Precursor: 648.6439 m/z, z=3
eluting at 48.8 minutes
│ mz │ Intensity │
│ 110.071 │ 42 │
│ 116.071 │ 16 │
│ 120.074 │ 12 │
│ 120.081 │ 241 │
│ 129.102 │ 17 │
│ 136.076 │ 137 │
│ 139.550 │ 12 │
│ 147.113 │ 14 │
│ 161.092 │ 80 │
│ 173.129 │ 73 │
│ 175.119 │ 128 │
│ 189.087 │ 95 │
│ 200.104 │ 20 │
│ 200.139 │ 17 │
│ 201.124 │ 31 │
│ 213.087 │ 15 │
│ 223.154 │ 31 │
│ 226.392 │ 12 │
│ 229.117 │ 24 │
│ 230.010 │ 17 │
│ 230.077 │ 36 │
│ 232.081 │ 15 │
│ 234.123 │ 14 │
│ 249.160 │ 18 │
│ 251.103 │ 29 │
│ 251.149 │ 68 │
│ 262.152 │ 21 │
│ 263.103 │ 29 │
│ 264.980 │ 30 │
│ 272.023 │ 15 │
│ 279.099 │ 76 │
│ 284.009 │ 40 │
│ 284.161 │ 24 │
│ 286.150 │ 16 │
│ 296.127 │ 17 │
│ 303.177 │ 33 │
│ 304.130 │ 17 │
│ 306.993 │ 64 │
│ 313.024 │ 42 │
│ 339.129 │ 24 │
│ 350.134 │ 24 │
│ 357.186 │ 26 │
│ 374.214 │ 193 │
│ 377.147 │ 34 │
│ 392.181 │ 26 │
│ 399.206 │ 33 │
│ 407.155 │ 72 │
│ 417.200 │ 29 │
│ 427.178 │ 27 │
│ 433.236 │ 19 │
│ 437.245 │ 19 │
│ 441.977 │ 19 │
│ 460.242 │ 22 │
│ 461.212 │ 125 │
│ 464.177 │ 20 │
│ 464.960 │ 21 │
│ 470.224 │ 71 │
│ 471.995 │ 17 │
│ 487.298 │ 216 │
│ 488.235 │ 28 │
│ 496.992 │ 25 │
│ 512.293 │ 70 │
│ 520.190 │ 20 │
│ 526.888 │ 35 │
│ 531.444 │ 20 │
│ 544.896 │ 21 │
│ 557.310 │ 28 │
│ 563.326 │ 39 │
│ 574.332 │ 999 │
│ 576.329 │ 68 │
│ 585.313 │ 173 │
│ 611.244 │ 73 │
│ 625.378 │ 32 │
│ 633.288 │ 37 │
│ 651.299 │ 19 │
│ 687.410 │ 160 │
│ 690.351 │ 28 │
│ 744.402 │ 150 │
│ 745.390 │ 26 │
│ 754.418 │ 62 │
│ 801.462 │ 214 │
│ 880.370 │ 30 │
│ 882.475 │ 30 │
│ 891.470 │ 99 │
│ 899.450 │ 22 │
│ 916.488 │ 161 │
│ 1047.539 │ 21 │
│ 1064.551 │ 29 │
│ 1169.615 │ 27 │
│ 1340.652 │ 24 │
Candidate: TSIDAYDNFDNISLAQR at M+1
Confidence: probable
Elemental formula: C83H127N23O31; Explained intensity: 63%; From protein: Clathrin heavy chain 1 (CLTC, Q00610); Organism: Homo sapiens; Observed mass: 1942.910 Da (M+1 peak)
Matched peaks: {"y5": 574.332, "imm(F)": 120.081, "y4": 487.298, "y7": 801.462, "y3": 374.214, "y8": 916.488, "y6": 687.410, "imm(Y)": 136.076, "y1": 175.119, "b2": 189.087, "a2": 161.092, "int. YD": 279.099, "int. SI-CO": 173.129, "b5-H2O": 470.224, "b6-H2O": 633.288, "int. DN": 230.077, "int. DNF": 377.147, "y2": 303.177, "int. SI": 201.124, "b8": 880.370, "int. YD-CO": 251.103, "b4": 417.200, "int. FD": 263.103, "b5": 488.235, "y5-NH3": 557.310, "y3-NH3": 357.186, "int. DAY": 350.134, "int. ID": 229.117, "b3-H2O": 284.161, "a5": 460.242, "y8-NH3": 899.450, "int. AQ": 200.104, "int. AYDN": 464.177, "b6": 651.299, "y2-NH3": 286.150}

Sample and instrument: In terms of species, the sample is from Homo sapiens. Protease: trypsin. Fragmentation type: HCD.